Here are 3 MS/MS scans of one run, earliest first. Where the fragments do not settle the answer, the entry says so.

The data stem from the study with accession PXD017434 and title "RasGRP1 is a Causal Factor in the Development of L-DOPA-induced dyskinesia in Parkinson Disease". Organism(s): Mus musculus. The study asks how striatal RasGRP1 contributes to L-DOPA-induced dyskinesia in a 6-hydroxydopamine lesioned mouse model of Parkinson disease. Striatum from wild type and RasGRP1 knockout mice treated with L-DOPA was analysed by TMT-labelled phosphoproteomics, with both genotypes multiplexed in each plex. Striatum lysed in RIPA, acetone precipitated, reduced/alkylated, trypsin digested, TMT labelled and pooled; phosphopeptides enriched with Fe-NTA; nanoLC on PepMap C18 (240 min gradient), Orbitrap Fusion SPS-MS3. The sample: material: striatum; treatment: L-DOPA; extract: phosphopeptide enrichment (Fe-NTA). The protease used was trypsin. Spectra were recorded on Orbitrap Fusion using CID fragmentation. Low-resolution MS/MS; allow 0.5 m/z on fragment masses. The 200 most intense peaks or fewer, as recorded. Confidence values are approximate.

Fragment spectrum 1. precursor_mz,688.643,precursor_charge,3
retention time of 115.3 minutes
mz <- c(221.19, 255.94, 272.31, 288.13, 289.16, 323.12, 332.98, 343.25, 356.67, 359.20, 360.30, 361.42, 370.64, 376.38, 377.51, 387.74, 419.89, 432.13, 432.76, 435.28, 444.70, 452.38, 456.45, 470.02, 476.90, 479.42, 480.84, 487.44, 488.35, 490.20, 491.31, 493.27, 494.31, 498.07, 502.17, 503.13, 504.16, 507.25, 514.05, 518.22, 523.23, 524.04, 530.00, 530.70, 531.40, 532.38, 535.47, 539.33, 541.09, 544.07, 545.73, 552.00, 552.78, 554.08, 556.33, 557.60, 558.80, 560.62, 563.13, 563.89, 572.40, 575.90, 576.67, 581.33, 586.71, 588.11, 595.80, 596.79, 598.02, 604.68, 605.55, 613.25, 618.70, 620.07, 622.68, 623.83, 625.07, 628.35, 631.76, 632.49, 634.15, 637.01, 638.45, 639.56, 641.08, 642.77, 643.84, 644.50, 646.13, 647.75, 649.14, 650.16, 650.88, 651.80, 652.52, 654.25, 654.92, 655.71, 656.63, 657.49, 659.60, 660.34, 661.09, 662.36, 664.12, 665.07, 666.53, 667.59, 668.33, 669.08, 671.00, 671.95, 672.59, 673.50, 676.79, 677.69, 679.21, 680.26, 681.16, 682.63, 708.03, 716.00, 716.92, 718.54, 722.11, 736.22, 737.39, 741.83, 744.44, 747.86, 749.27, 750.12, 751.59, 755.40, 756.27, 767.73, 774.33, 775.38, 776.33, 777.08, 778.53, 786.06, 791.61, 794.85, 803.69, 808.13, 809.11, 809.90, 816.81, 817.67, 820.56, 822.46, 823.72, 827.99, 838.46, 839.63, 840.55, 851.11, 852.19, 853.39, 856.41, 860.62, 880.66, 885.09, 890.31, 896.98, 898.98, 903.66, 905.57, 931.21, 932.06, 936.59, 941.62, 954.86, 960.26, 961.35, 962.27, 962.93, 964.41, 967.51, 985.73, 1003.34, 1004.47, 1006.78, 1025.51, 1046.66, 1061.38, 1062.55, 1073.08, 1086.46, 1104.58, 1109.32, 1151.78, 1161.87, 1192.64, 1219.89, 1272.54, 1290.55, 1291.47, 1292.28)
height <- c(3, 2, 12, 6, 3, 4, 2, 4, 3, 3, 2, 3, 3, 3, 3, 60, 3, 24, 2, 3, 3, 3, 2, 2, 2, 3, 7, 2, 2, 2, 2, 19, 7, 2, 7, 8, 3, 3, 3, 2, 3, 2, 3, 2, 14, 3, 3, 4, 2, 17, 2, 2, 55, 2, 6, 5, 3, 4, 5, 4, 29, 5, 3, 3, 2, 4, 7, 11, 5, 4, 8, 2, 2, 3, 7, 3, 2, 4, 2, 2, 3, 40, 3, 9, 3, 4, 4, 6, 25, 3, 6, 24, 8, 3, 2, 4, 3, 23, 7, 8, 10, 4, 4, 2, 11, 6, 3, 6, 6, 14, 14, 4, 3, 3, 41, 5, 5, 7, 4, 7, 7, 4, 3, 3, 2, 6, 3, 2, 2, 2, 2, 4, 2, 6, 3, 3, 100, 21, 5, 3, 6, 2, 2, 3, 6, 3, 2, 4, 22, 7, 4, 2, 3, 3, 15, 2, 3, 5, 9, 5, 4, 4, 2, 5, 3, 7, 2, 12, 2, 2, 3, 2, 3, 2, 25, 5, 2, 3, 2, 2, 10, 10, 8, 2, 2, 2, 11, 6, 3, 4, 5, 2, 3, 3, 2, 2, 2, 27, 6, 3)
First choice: (tmt)-AS(ph)SVTTFTGEPNMC(cam)PR
ID confidence: leaning
Next best: (tmt)-ASS(ph)VTTFTGEPNMC(cam)PR (doubtful)
Protein: Cysteine-rich protein 2 (Crip2, Q9DCT8)
Protein's organism: Mus musculus
Matched peaks for the first candidate: 272.31 is y2, 387.74 is y6++, 432.13 is y3, 531.40 is y9++, 552.78 is b8++, 556.33 is b4-H3PO4, 563.13 is y4, 572.40 is b9-H2O++, 596.79 is b10-H3PO4++, 637.01 is b10-H2O++, 646.13 is b10++ or y11-H2O++, 654.25 is b4, 655.71 is y11++, 657.49 is b5-H3PO4, 774.33 is y6, 775.38 is y6 13C, 816.81 is b13++, 838.46 is b6-H2O, 839.63 is b6-H2O 13C, 856.41 is b6, 960.26 is y8, 961.35 is y8 13C, 1003.34 is b7, 1061.38 is y9, 1062.55 is y9 13C, 1192.64 is b10-H3PO4, 1290.55 is b10, 1291.47 is b10 13C

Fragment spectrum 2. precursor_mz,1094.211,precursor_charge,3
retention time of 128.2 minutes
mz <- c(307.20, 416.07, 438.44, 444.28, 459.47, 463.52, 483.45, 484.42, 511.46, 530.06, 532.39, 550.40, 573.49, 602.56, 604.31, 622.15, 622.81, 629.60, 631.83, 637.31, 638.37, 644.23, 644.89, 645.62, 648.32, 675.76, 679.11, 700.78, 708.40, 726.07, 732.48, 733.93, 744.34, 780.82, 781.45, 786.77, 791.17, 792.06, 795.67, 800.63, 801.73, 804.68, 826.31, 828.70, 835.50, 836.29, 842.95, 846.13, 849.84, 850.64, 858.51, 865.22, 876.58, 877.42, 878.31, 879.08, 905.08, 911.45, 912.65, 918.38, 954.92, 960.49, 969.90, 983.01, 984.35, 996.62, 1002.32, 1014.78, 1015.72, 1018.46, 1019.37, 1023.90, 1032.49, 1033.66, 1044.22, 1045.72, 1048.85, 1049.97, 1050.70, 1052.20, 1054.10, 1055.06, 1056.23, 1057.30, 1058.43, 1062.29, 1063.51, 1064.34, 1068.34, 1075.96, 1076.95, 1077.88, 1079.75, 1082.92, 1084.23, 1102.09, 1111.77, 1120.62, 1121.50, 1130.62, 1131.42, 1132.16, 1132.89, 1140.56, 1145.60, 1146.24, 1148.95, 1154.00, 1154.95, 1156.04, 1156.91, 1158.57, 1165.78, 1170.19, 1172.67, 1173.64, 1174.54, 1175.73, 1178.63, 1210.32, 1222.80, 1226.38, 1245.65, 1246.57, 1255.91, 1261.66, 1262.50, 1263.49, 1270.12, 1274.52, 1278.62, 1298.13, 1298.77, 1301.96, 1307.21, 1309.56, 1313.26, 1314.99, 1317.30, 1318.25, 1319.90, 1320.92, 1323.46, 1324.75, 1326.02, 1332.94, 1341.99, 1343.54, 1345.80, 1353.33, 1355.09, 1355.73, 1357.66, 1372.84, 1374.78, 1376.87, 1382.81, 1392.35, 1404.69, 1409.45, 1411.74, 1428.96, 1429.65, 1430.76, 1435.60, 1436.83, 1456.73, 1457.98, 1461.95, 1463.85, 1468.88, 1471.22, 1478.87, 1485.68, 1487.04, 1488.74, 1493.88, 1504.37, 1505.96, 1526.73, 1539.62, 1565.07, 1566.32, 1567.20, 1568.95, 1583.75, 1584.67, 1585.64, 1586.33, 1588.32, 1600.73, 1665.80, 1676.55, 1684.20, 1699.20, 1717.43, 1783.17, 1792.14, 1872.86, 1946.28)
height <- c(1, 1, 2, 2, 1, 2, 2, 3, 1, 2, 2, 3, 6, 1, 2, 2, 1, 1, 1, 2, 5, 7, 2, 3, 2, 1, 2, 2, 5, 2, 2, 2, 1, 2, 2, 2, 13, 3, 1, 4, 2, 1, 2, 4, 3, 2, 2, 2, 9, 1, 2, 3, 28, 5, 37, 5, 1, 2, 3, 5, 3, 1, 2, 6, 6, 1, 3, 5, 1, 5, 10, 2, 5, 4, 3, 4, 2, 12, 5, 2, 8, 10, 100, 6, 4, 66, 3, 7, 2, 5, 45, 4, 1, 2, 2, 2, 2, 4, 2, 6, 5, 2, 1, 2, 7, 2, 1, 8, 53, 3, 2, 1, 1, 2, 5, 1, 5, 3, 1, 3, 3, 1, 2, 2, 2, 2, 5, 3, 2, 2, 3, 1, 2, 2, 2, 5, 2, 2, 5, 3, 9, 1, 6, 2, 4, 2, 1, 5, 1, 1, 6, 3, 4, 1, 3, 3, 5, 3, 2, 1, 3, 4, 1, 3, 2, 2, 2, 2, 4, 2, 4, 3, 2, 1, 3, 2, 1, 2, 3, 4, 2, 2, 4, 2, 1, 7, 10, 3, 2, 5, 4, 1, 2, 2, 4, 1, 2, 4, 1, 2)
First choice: (tmt)-LTEAPSC(cam)SVSISHVGPIADSS(ph)PAASSSK(tmt)
ID confidence: fairly confident
Next best: (tmt)-LTEAPSC(cam)SVSISHVGPIADS(ph)SPAASSSK(tmt) (doubtful)
Modifications: a TMT 6/10/11-plex tag on the N-terminus, carbamidomethylation on C7, phosphorylation on S21 and a TMT 6/10/11-plex tag on K28
Formula: C130[13C]8H229N34[15N]2O51PS
Protein: PHD finger protein 24 (Phf24, Q80TL4)
Protein's organism: Mus musculus
Stretches of unproven order: L1-T2, A4-V9, H13-V14, P16-A18, S20-S21, P22-A23, S27-K28
Matched peaks for the first candidate: 444.28 is b2, 463.52 is y2, 532.39 is y3-H2O, 550.40 is y3, 573.49 is b3, 637.31 is y4, 708.40 is y5, 791.17 is b13-H2O++, 849.84 is b14++, 876.58 is y7, 877.42 is y7 13C, 878.31 is b15++, 1054.10 is y19++, 1130.62 is y9, 1131.42 is y9 13C, 1174.54 is b9, 1175.73 is b9 13C, 1245.65 is y10, 1261.66 is b10, 1317.30 is b25-H3PO4++, 1374.78 is b11, 1411.74 is y12-H2O, 1428.96 is y13-H3PO4, 1461.95 is b12, 1526.73 is y13, 1583.75 is y14, 1584.67 is y15-H3PO4, 1585.64 is y15-H3PO4 13C

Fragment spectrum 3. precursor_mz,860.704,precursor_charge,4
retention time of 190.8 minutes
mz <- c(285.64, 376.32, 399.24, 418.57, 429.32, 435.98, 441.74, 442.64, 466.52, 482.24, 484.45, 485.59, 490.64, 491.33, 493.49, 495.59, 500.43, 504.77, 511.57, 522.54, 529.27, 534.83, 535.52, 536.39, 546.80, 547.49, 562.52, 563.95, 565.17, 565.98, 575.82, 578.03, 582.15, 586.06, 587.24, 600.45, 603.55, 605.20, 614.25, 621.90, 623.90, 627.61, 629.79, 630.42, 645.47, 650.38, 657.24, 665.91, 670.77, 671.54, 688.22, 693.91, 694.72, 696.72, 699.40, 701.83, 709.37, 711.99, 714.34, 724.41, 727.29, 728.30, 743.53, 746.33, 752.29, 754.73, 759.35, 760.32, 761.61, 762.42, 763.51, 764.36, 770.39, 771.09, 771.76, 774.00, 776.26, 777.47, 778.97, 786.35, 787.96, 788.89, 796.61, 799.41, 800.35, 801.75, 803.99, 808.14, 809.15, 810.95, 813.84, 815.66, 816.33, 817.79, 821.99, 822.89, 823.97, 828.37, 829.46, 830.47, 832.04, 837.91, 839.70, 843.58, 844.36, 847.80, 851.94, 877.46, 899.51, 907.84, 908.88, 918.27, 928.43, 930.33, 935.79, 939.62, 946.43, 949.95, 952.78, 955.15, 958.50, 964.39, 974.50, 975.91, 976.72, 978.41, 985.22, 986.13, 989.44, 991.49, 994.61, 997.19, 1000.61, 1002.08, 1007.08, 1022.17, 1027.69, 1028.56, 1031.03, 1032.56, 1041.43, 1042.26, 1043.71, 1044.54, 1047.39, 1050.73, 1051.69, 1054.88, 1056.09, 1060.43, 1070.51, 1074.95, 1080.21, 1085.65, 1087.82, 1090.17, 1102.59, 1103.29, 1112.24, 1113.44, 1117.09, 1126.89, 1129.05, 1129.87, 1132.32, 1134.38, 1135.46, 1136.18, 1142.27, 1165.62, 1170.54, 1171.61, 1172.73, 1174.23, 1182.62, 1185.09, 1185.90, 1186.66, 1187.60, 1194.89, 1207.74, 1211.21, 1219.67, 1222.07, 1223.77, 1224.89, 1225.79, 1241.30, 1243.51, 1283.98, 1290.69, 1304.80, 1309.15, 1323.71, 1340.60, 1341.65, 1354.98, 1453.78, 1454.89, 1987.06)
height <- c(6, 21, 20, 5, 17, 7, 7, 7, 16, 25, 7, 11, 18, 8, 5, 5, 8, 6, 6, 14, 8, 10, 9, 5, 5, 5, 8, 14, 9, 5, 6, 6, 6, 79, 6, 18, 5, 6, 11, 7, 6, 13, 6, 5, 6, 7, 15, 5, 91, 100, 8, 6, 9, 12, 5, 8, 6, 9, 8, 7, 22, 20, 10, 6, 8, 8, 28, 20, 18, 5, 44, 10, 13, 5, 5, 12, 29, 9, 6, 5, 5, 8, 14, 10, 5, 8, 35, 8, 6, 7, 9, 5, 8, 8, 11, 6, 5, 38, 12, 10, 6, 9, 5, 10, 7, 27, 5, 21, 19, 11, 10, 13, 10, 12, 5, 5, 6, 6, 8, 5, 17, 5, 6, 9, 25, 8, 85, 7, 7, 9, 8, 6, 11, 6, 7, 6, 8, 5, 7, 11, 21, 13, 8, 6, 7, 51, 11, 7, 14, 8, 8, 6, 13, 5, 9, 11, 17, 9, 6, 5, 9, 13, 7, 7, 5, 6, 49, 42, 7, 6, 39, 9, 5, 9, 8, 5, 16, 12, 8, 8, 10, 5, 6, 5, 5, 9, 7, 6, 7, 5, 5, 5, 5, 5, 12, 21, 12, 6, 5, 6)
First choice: (tmt)-VISAPVSDATPDYAVVTALPPTSTPPT(ph)PPLR
ID confidence: leaning
Next best: (tmt)-VISAPVSDATPDYAVVTALPPTS(ph)TPPTPPLR (doubtful); (tmt)-VISAPVSDATPDYAVVTALPPTST(ph)PPTPPLR (doubtful)
Protein: Protein enabled homolog (Enah, Q03173)
Protein's organism: Mus musculus
Matched peaks for the first candidate: 429.32 is y7++, 482.24 is y4, 529.27 is b3, 586.06 is b10++, 600.45 is b4, 670.77 is y12++, 727.29 is y13++, 759.35 is y7-H3PO4, 796.61 is b6, 813.84 is y15++ or y16-H3PO4++, 907.84 is b16++, 958.50 is y8 or b17++, 985.22 is b18-H2O++, 1050.73 is b19++, 1090.17 is b20-H2O++, 1135.46 is y21++, 1170.54 is b10, 1171.61 is b10 13C, 1185.90 is y22++, 1243.51 is y11, 1340.60 is y12, 1453.78 is y13, 1454.89 is y13 13C, 1987.06 is b18